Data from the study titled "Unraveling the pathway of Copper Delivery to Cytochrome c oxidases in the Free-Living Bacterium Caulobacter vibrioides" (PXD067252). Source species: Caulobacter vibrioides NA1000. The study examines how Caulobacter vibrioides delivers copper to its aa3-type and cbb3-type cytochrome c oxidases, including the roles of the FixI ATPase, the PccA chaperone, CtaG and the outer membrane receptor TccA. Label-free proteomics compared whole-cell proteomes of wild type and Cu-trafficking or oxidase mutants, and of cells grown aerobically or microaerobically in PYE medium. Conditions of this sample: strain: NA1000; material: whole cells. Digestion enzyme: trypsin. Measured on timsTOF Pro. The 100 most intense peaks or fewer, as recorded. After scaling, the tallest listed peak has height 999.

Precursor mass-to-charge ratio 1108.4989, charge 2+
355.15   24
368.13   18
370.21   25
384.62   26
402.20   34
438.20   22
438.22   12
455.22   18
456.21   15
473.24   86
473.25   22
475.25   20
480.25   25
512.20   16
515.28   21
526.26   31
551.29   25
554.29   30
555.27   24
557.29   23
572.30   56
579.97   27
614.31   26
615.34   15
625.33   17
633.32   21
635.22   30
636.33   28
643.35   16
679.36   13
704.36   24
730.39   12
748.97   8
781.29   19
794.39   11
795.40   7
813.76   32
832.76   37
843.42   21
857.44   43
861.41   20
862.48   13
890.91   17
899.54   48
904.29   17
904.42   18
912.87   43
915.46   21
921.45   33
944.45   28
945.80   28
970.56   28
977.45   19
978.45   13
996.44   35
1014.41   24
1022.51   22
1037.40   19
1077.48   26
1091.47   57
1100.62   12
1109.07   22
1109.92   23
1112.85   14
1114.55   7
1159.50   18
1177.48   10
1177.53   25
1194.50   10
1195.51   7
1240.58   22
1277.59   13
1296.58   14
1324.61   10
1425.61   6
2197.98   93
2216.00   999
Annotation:
- b4, 402.20
- b5-H2O, 455.22
- b5-NH3, 456.21
- b5, 473.24
- y4, 480.25
- y5, 551.29
- b6-H2O, 554.29
- b6-NH3, 555.27
- b6, 572.30
- b7-H2O, 625.33
- b7, 643.35
- b9, 861.41
- y8-NH3, 904.42
- y8, 921.45
- y9, 1022.51
- b12-NH3, 1177.48
- b12, 1194.50
- b12 isotope, 1195.51
- y11, 1240.58
- precursor, 2216.00
Candidate: QVSSAVASMDSMTQQNASM(ox)VK, secure
PTMs: oxidation on M19
Molecular formula: C87H150N26O35S3
Theoretical neutral mass: 2214.9919 Da
Mass error: -3.9 ppm
Cleavages seen: 10 of 20
Protein's organism: Caulobacter vibrioides
Precursor neutral mass: 2214.983 Da